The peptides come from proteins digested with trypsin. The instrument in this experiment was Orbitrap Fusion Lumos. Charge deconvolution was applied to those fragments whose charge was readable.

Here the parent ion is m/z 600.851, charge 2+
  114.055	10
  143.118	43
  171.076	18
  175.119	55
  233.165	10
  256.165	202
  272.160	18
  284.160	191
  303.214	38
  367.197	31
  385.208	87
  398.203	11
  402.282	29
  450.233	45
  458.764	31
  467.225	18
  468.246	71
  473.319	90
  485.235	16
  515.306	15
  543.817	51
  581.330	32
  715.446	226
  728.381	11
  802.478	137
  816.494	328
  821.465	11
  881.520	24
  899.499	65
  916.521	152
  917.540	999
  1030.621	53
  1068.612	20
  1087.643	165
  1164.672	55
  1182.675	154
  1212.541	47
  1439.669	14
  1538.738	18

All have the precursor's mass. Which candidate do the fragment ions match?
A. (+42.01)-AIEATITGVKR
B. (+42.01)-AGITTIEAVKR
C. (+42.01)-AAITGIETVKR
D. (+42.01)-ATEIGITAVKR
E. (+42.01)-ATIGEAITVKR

Which one? B, (+42.01)-AGITTIEAVKR. Matched b and y ions per candidate: 5 for A, 14 for B, 6 for C, 7 for D and 7 for E.

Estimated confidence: confident, 99%
Identified fragments: 175.119 = y1 | 303.214 = y2 | 402.282 = y3 | 473.319 = y4 | 715.446 = y6 | 816.494 = y7 | 917.540 = y8 | 1030.621 = y9 | 1087.643 = y10 | 114.055 = b1 | 171.076 = b2 | 284.160 = b3 | 385.208 = b4 | 728.381 = b7 | 367.197 = b4-H2O | 468.246 = b5-H2O | 581.330 = b6-H2O | 256.165 = a3 | 272.160 = internal GIT